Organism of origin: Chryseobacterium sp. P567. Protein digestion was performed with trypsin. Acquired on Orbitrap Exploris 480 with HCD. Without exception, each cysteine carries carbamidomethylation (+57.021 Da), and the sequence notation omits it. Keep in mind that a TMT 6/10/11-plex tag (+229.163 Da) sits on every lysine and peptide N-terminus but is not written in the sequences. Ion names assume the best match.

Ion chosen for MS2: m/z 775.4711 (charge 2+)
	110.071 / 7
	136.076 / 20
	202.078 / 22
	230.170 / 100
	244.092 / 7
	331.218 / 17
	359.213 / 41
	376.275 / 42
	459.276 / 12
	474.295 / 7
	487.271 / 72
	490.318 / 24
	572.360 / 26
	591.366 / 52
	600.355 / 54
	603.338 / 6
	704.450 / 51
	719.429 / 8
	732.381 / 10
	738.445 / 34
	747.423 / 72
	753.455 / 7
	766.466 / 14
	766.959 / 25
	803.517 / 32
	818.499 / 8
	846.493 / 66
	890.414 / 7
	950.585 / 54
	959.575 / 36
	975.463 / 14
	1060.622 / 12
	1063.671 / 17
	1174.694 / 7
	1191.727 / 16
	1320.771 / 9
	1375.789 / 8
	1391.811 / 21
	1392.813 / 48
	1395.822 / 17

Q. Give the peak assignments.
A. 230.17 intact tag, 331.22 a1+, 359.21 b1+, 376.28 y1+, 459.28 a2+, 487.27 b2+, 490.32 y2+, 572.36 a3+, 591.37 y3+, 600.36 b3+, 704.45 y4+, 719.43 a4+, 747.42 b4+, 766.47 p-H2O++, 766.96 p-NH3++, 803.52 y5+, 818.50 a5+, 846.49 b5+, 950.59 y6+, 959.58 b6+, 1060.62 b7+, 1063.67 y7+, 1174.69 y8-NH3+, 1191.73 y8+

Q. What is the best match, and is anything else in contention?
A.
1. EQIFVITNK (very strong)

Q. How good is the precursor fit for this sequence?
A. Theoretical m/z 775.4713; mass error -0.3 ppm.